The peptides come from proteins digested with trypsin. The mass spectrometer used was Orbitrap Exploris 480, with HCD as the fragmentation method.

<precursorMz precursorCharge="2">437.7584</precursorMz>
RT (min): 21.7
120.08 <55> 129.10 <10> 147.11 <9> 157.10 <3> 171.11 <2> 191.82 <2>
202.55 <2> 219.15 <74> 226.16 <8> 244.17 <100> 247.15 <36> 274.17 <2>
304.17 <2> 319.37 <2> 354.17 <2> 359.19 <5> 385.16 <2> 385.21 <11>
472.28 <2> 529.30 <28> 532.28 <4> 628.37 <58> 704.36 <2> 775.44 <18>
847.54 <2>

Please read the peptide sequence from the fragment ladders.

The precursor ion at m/z 437.7584 carries charge 2+, so its neutral mass is 873.502 Da.

y ions read from the C-terminal end; the starting point is water plus a proton (19.018):
y1 147.11: +128.09 = K
y2 244.17: +97.06 = P
y3 359.19: +115.02 = D
y4 472.28: +113.09 = L/I
y5 529.30: +57.02 = G
y6 628.37: +99.07 = V
y7 775.44: +147.07 = F
From: last y ion; to: whole peptide (MH+); difference: 99.07 = V

The spectrum matches VFVGLDPK, whose calculated mass is 873.496 Da. Note that the steps do not separate L from I.

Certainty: 99%
What each peak is:
147.11: y1
244.17: y2
359.19: y3
472.28: y4
529.30: y5
628.37: y6
775.44: y7
247.15: b2
129.10: y1-H2O
226.16: y2-H2O
219.15: a2
157.10: VG internal
171.11: GL internal
304.17: FVG internal
385.21: VGLD internal
120.08: imm(F)